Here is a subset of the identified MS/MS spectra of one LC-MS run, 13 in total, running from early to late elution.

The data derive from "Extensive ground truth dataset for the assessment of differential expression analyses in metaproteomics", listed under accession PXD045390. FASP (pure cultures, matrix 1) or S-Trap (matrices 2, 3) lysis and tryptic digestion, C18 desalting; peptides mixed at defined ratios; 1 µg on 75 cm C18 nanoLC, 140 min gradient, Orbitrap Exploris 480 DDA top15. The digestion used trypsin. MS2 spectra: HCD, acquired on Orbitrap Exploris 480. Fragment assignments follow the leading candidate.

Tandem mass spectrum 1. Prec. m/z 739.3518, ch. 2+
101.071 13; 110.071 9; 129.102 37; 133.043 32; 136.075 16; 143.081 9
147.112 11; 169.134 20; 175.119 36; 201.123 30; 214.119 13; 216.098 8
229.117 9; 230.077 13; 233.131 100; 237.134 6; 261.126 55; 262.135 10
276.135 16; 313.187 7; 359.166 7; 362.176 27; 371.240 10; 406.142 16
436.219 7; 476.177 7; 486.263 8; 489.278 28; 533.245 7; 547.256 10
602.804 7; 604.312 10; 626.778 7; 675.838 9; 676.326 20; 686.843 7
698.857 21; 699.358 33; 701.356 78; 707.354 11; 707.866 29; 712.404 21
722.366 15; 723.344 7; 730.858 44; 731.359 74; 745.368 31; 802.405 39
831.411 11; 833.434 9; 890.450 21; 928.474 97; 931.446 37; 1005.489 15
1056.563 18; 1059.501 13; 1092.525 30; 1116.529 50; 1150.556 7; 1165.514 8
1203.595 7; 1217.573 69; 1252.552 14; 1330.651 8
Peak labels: y1 +R 175.119, y5 489.278, y6 +D 604.312, y7 +P 701.356, y8 +T 802.405, y9 +E 931.446, y10 +Q 1059.501, y11 +G 1116.529, y12 +T 1217.573, y13 +I 1330.651, b2 +M[+15.9949]I 261.126, b3 +T 362.176, b5 +GQ 547.256, a2 233.131, precursor-CH4SO++ 707.354, internal DGG 230.077, immonium Q 101.071
Potential peptides: {"M[+15.9949]ITGQETPDGGSIR": "very high, 99%"}

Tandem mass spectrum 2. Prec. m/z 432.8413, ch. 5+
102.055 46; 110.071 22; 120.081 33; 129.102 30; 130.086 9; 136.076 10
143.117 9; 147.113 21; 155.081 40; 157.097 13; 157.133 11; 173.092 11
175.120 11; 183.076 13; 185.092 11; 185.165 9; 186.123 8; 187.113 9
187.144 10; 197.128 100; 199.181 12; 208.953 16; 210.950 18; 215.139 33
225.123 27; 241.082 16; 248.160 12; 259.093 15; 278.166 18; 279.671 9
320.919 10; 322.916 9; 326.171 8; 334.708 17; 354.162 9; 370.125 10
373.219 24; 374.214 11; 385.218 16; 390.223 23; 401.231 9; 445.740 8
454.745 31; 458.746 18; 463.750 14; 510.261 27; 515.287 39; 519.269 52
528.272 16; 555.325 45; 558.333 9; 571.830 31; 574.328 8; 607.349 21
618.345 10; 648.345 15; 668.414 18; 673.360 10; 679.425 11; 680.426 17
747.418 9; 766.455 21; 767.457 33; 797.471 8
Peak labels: y1 +R 175.120, y3 +PT 373.219, y3++ 187.113, y5 +GK 558.333, y5++ 279.671, y6 +D 673.360, y6+++ 225.123, y7++ +K 401.231, y8++ +D 458.746, y9++ +I 515.287, y10++ +I 571.830, y11++ +A 607.349, b2-H2O 183.076, a1 102.055, a2 173.092, internal PVHLSN 648.345, immonium H 110.071
Potential peptides: {"EAPVHLSNVAIIDKDGKPTR": "high, 90%"}

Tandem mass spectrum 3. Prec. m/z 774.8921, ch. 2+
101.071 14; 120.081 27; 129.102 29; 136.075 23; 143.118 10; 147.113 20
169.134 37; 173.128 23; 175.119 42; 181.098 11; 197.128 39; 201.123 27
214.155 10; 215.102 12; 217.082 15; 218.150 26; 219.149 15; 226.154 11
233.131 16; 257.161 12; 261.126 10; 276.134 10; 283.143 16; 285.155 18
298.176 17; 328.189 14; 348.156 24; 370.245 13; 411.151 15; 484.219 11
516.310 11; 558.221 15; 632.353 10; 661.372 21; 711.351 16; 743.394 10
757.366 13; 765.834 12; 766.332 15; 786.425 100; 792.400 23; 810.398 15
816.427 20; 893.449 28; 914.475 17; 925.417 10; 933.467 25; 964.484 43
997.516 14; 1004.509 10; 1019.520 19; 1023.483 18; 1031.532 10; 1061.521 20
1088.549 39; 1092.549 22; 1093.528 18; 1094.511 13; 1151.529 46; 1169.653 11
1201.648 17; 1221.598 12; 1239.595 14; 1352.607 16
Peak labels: y1 +R 175.119, y6 661.372, y7 +M 792.400, y8 +T 893.449, y9 +A 964.484, y10 +Q 1092.549, y11 +E 1221.598, b2 +VD 215.102, b3 +I 328.189, b7 757.366, immonium Q 101.071
Potential peptides: {"VDIEQATMANTLSR": "very high, 99%"}

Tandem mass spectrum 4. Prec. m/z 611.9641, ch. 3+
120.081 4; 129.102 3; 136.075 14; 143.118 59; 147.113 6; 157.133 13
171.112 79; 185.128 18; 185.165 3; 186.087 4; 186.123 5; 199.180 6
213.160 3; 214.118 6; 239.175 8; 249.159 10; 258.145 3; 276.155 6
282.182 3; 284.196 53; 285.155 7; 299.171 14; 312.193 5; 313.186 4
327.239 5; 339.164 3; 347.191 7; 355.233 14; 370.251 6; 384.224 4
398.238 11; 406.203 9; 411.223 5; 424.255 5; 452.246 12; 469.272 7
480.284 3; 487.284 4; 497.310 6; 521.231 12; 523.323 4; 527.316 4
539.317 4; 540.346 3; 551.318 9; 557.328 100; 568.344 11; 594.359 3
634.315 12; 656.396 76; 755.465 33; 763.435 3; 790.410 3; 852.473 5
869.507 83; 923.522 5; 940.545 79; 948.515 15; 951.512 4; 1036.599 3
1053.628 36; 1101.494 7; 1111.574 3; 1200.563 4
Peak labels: y4 406.203, y5 +D 521.231, y6 +L 634.315, y8 +GV 790.410, b9 1101.494, b10 +V 1200.563, a2 199.180, immonium Y 136.075
Potential peptides: {"LLWEHSDYGVLDSGSR": "high, 90%"}
Further peaks fit a co-eluting peptide: AVLANVVPLAEK (2+, m/z 612.37): y1 147.113, b2 171.112, y2 276.155, b3 284.196, y3 347.191, b4 355.233, b5 469.272, y5 557.328, b6 568.344, y6 656.396, y7 755.465, y8 869.507, y9 940.545, y10 1053.628

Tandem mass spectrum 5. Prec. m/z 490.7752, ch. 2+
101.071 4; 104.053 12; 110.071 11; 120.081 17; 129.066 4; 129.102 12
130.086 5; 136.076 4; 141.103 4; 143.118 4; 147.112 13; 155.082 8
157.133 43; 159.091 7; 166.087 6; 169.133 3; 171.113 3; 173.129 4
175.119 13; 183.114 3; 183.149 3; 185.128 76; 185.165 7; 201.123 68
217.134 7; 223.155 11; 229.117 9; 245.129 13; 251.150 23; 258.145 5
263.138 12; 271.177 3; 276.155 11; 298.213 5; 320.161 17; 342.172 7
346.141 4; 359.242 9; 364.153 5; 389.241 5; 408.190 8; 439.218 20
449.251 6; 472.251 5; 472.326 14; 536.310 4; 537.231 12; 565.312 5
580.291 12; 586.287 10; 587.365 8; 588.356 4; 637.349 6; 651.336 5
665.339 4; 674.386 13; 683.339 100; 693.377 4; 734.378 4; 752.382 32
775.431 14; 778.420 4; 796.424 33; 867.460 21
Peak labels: y1 +K 147.112, y2 +E 276.155, y3 +Y 439.218, y4 +F 586.287, y5 +P 683.339, y5++ 342.172, y6 +L 796.424, y7 +A 867.460, b2 +LA 185.128, b3 +L 298.213, y1-H2O 129.102, y1-NH3 130.086, y2-H2O 258.145, y6-H2O 778.420, a2 157.133, internal PF-CO 217.134, internal PF 245.129, internal PFY 408.190, internal PFYE 537.231, immonium F 120.081, immonium Y 136.076
Potential peptides: {"LALPFYEK": "very high, 99%"}
Further peaks fit a co-eluting peptide: HLPTMLTSDLALR (3+, m/z 489.94): y1 175.119, b2 251.150, y3 359.242, b4 449.251, y4 472.326, b5 580.291, y6 674.386, b6 693.377, y7 775.431

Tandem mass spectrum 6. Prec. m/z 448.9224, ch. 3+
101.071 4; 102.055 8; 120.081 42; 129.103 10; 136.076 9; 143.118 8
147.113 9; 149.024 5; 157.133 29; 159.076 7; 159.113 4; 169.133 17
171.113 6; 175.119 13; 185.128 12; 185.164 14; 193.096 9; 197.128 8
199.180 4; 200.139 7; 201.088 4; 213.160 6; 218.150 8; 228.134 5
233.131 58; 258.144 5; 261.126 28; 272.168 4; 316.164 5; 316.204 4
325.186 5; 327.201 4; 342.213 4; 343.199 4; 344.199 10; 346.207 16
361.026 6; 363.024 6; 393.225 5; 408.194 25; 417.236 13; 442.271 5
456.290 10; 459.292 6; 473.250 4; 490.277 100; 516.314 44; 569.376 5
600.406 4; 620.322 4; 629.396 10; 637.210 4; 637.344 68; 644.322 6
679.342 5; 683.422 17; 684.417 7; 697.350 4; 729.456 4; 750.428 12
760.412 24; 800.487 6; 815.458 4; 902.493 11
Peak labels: y1 +K 147.113, y2 +A 218.150, y4 +GA 346.207, y5 +L 459.292, y6 +G 516.314, y7 +L 629.396, y9 +DA 815.458, y10 +S 902.493, b2 +AL 185.128, b4 +SA 343.199, b7 +VSD 644.322, y1-H2O 129.103, y2-H2O 200.139, b4-H2O 325.186, b8-H2O 697.350, a2 157.133, internal GLG 228.134, internal SAV 258.144
Potential peptides: {"ALSAVSDALGLGAAK picked at isotope +1": "high, 90%"}
Further peaks fit a co-eluting peptide: M[+15.9949]LFPFAR (2+, m/z 449.24): y1 175.119, b2 261.126, y3 393.225, b3 408.194, y4 490.277, y5 637.344, y6 750.428

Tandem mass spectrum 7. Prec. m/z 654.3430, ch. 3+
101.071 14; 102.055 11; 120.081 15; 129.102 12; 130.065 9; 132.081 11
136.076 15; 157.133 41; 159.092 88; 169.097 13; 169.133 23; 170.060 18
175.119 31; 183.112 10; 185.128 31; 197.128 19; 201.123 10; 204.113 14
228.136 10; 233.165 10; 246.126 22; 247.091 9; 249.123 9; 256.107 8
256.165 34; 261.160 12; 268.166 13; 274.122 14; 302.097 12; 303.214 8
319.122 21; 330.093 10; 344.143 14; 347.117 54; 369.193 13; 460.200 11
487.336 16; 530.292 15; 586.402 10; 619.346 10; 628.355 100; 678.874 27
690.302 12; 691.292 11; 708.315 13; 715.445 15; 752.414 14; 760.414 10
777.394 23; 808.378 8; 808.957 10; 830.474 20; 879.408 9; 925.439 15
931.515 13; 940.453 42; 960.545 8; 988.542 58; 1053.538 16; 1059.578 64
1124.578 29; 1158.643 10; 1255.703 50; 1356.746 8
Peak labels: y1 +R 175.119, y2 +K 303.214, y8 960.545, b3 +LDD 344.143, a2 201.123, immonium Q 101.071, immonium E 102.055
Potential peptides: {"LDDVTSQLESQIESLKR": "high, 90%"}
Further peaks fit a co-eluting peptide: WC[+57.0215]IFTPVAGTDEVALKR (3+, m/z 655.01): b2 347.117, b3 460.200, y4 487.336, y5 586.402, b5 708.315, y6 715.445, y7 830.474, y8 931.515, y9 988.542, y10 1059.578, y11 1158.643, y12 1255.703, y13 1356.746

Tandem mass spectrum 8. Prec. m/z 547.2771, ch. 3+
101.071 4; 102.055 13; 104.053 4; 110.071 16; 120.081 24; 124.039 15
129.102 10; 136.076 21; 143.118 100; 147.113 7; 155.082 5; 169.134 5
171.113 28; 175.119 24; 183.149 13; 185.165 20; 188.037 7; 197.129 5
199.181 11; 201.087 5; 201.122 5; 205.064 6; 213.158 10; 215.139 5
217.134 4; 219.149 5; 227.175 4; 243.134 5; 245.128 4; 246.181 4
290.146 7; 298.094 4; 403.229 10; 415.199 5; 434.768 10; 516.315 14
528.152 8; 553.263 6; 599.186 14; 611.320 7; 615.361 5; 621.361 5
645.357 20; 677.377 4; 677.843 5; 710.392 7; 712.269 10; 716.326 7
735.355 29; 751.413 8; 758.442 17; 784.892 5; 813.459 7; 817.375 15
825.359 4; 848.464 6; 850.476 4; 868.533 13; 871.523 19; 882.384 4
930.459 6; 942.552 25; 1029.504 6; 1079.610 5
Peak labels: y1 +R 175.119, y2 +D 290.146, y3 +L 403.229, y4 +I 516.315, y5 +E 645.357, y6 +L 758.442, y7 +L 871.523, y8 +A 942.552, y9 +H 1079.610, y11++ +DC[+57.0215] 677.843, y12++ +D 735.355, y13++ +V 784.892, b2 +AV 171.113, b8 882.384, y10-H2O++ 611.320, a2 143.118, internal LL-CO 199.181, internal LE-CO 215.139, internal LL 227.175, internal LE 243.134, internal C[+57.0215]H 298.094, internal DDC[+57.0215]H 528.152, immonium E 102.055, immonium H 110.071
Potential peptides: {"AVDDC[+57.0215]HALLEILDR": "very high, 99%"}

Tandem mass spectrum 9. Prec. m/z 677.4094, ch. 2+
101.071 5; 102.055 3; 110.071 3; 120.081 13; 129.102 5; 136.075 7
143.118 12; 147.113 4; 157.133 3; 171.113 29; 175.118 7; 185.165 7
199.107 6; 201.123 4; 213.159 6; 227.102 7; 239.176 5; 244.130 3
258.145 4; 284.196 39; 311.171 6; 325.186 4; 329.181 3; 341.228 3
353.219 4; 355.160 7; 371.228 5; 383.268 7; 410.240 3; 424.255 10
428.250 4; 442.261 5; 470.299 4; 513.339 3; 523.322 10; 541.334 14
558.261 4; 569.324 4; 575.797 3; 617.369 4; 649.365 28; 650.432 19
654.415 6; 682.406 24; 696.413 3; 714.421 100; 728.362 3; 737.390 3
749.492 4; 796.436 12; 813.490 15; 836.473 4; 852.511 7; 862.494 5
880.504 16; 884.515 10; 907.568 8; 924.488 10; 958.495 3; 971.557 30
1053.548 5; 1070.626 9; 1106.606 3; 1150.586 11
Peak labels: y1 +K 147.113, y5 617.369, y6 +P 714.421, y7 +V 813.490, y9 +SA 971.557, y10 +V 1070.626, b2 +AV 171.113, b3 +L 284.196, b4 +V 383.268, b5 +S 470.299, b6 +A 541.334, y1-H2O 129.102, y7-CH4SO 749.492, b6-H2O 523.322, a2 143.118, a6 513.339, internal VL-CO 185.165, internal VL 213.159, internal VSA 258.145, internal LVSA 371.228
Potential peptides: {"AVLVSAVPPLM[+15.9949]LK": "very high, 99%"}
Further peaks fit a co-eluting peptide: AIRPMLPTPEQFPYTLR (3+, m/z 677.37): y1 175.118, b3 341.228, b5 569.324, y5 649.365, b6 682.406, y6 796.436, b8 880.504, y7 924.488, b10 1106.606, y9 1150.586

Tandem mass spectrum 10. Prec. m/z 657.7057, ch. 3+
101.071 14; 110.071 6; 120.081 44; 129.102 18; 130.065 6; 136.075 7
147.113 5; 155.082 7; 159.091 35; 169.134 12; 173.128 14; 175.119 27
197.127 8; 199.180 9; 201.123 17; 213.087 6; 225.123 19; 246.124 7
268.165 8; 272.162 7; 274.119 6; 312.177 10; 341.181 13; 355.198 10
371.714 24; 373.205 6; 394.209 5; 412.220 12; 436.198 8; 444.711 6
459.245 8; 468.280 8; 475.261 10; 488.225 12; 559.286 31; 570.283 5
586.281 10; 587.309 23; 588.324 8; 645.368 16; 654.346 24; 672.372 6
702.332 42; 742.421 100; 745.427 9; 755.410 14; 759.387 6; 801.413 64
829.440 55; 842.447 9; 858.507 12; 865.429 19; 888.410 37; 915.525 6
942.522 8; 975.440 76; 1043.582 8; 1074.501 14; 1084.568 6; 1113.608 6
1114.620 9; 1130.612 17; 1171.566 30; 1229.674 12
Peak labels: y1 +R 175.119, y5 475.261, y7 +GL 645.368, y8 +P 742.421, y8++ 371.714, y12 1113.608, b6 745.427, b7 +L 858.507, b8 +G 915.525, b10 +SQ 1130.612, b11 +V 1229.674, b3-H2O++ 169.134, internal PGL 268.165, internal SQVP 412.220, immonium Q 101.071, immonium F 120.081
Potential peptides: {"KLLDQFLGSQVPGLGGSVR": "high, 90%"}

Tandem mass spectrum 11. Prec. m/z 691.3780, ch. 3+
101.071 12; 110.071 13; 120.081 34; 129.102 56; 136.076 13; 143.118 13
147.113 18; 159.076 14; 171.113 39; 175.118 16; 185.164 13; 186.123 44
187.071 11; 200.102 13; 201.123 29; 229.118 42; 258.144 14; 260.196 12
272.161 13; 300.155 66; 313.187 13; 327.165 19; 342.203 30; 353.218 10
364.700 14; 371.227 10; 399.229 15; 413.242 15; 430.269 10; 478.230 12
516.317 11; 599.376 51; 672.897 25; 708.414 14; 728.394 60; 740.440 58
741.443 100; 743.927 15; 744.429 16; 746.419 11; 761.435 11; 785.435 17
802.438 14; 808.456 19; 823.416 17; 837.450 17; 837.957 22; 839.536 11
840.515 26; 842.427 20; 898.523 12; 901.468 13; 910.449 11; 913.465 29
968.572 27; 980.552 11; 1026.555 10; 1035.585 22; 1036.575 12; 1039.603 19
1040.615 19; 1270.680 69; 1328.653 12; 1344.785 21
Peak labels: y1 +R 175.118, y4 +LVE 516.317, y6 +PD 728.394, y6++ 364.700, y7 +N 842.427, y8 +A 913.465, y9 +I 1026.555, y11 +PF 1270.680, y15++ 837.450, b2 +AD 187.071, b3 +L 300.155, b4 +V 399.229, b8 802.438, a2 159.076, a3 272.161, a4 371.227, internal LVE 342.203, immonium F 120.081, y15++ isotope 837.957
Potential peptides: {"ADLVAFGKPFIANPDLVER": "very high, 99%"}
Further peaks fit a co-eluting peptide: IGSSLEAAPLVHIADPELLK (3+, m/z 691.72): y1 147.113, b2 171.113, b3 258.144, y2 260.196, y5 599.376, y7 785.435, y8 898.523, y9 1035.585, y12 1344.785

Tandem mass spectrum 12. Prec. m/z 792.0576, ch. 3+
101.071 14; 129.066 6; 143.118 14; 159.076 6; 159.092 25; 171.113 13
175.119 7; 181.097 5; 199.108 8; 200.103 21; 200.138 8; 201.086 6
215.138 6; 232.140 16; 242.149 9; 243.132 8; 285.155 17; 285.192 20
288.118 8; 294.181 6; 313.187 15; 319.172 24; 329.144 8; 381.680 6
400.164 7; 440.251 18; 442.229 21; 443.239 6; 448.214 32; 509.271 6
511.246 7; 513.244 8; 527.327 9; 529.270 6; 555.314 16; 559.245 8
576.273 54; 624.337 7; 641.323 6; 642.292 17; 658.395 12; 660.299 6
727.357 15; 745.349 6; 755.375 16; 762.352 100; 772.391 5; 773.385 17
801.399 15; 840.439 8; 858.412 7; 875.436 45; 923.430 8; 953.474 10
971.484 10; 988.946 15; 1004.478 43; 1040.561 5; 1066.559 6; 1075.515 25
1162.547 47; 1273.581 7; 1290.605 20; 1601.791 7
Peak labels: y1 +R 175.119, y2 +G 232.140, y3 +S 319.172, y4 +E 448.214, y5 +Q 576.273, y6 +W 762.352, y6++ 381.680, y7 +L 875.436, y8 +E 1004.478, y9 +A 1075.515, y10 +S 1162.547, y11 +Q 1290.605, y14 +PTL 1601.791, y14++ 801.399, b2 +AG 129.066, b3 +A 200.103, b4 +I 313.187, b5 +E 442.229, b6 +L 555.314, b8 +SM 773.385, b10 +PT 971.484, y5-NH3 559.245, y7-NH3 858.412, y11-NH3 1273.581, b7-H2O 624.337, b8-H2O 755.375, b10-H2O 953.474, b11-H2O 1066.559, a2 101.071, a4 285.192, internal SA 159.076, internal PT-CO 171.113, internal PT-H2O 181.097, internal PT 199.108, internal AE 201.086, internal TL 215.138, internal LQ 242.149, internal IE 243.132, internal SAE 288.118, internal PTLQ 440.251, immonium W 159.092
Potential peptides: {"AGAIELSMPTLQSAELWQESGR": "very high, 99%"}

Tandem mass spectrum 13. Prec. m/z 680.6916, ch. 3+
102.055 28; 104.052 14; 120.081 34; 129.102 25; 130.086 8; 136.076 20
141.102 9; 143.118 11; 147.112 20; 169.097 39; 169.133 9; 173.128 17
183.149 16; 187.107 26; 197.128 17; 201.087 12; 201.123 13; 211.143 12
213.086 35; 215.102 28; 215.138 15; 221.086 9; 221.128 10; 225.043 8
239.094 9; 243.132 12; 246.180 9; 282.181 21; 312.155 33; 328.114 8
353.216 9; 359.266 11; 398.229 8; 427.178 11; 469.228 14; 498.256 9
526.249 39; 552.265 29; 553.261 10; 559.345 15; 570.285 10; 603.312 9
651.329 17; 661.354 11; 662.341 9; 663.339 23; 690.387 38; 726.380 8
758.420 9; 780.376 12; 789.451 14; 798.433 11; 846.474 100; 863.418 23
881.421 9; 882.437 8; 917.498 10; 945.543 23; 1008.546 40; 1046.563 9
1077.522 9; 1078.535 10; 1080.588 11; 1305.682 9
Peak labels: y1 +K 147.112, y2 +V 246.180, y3 +L 359.266, y5 +AE 559.345, y6 +M 690.387, y7 +V 789.451, y8 +G 846.474, y9 +V 945.543, b2 +VD 215.102, b3 +P 312.155, b4 +D 427.178, b5 +V 526.249, y1-H2O 129.102, y1-NH3 130.086, y15-H2O++ 798.433, a2 187.107, a5 498.256, internal DPD 328.114, internal PIEE 469.228, internal PDVPIE 651.329, immonium E 102.055, immonium M 104.052
Potential peptides: {"VDPDVPIEETVGVMAELVK": "very high, 99%"}